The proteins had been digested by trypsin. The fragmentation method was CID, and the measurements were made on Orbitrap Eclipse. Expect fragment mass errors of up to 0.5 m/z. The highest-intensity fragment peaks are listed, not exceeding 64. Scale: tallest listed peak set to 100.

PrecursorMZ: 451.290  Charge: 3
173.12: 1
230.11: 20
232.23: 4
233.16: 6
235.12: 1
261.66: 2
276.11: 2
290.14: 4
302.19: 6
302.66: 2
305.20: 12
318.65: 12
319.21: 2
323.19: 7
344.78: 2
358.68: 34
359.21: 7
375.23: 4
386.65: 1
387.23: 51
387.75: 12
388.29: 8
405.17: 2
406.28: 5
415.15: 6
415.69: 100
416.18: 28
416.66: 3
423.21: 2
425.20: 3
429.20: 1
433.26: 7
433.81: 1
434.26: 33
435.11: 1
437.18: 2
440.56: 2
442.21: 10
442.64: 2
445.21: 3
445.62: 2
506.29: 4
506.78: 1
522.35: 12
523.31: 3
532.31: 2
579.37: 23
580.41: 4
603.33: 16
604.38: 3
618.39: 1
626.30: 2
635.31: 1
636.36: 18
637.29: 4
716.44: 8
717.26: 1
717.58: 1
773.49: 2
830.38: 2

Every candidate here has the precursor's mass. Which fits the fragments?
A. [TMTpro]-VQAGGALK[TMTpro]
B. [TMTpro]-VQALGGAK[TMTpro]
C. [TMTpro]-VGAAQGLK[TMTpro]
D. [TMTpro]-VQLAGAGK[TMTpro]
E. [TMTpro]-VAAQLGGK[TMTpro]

Answer B: [TMTpro]-VQALGGAK[TMTpro].

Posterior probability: 0.99
Peaks accounted for: 261.66 (y2++), 290.14 (y3++), 318.65 (y4++), 358.68 (b4++), 375.23 (y5++), 387.23 (b5++), 415.69 (b6++), 433.26 (y1-H2O), 434.26 (y1-NH3), 435.11 (y1-NH3 M+1), 442.21 (b7-H2O++), 522.35 (y2), 523.31 (y2 M+1), 579.37 (y3), 580.41 (y3 M+1), 603.33 (b3), 604.38 (b3 M+1), 636.36 (y4), 637.29 (y4 M+1), 716.44 (b4), 717.26 (b4 M+1), 773.49 (b5)